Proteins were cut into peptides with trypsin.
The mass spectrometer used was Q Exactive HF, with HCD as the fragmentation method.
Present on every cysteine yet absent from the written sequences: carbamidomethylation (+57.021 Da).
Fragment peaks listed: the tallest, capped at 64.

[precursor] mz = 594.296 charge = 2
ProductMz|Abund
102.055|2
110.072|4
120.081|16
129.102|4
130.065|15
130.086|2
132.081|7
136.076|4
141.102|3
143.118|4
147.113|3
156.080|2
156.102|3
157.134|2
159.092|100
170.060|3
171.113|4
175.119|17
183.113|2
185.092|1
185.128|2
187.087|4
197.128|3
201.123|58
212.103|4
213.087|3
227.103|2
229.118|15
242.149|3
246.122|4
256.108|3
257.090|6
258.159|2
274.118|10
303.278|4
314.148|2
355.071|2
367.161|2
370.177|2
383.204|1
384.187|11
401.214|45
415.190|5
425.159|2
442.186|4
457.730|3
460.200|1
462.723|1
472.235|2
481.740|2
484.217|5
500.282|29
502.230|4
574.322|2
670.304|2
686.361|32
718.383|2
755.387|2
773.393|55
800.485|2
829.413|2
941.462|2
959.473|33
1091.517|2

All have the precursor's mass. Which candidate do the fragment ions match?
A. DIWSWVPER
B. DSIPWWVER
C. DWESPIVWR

(A)
Totals of matched b and y ions: 8 for A, 1 for B and 1 for C.

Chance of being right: 99%
Matched peaks: y1 (175.119), y3 (401.214), y4 (500.282), y5 (686.361), y6 (773.393), y7 (959.473), b2 (229.118), b4 (502.230), y3-H2O (383.204), y3-NH3 (384.187), y6-H2O (755.387), y7-H2O (941.462), b4-H2O (484.217), b5-H2O (670.304), a2 (201.123), internal VP (197.128), internal PE (227.103), internal WS-CO (246.122), internal WS-H2O (256.108), internal WS (274.118), internal WSW-H2O (442.186), internal WSW (460.200), immonium E (102.055), immonium W (159.092)